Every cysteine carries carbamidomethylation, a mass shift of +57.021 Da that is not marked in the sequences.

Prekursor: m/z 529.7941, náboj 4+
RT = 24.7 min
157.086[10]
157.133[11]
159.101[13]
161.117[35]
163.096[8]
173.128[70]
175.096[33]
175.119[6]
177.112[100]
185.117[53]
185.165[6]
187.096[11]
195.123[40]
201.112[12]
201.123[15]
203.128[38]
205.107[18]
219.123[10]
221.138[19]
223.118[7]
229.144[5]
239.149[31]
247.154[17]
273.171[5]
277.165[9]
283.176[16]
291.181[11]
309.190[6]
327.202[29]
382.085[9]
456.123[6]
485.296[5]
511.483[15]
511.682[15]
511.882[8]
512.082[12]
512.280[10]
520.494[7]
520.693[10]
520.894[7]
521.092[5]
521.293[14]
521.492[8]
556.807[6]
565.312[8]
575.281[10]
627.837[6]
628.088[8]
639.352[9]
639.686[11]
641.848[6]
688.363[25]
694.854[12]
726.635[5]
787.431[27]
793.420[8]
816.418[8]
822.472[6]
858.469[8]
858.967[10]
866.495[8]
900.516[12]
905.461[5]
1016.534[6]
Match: TVSIICRGSNKLVLEEAAR
Confidence: strong, 90%
PTMs: only the fixed ones; Precursor error: +0.1 ppm; Explained intensity: 22%; Measured neutral mass: 2115.147 Da; Order not shown by the fragments: T1-V2, S3-I4, I5-K11
Ions assigned: 173.128 -> a2; 787.431 -> y7; 688.363 -> y6; 201.123 -> b2; 159.101 -> y3^2; 900.516 -> y8; 639.686 -> y17^3 13C; 575.281 -> y5; 858.967 -> y15^2 13C; 639.352 -> y17^3; 858.469 -> y15^2; 175.119 -> y1

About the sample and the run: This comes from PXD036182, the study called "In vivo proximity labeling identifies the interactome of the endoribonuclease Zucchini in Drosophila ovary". Taxonomy: Drosophila melanogaster. The sample: material: ovary; extract: streptavidin-enriched biotinylated peptides. Digestion of the proteins employed trypsin. Peptides were fragmented with HCD and the spectra were recorded on Orbitrap Eclipse.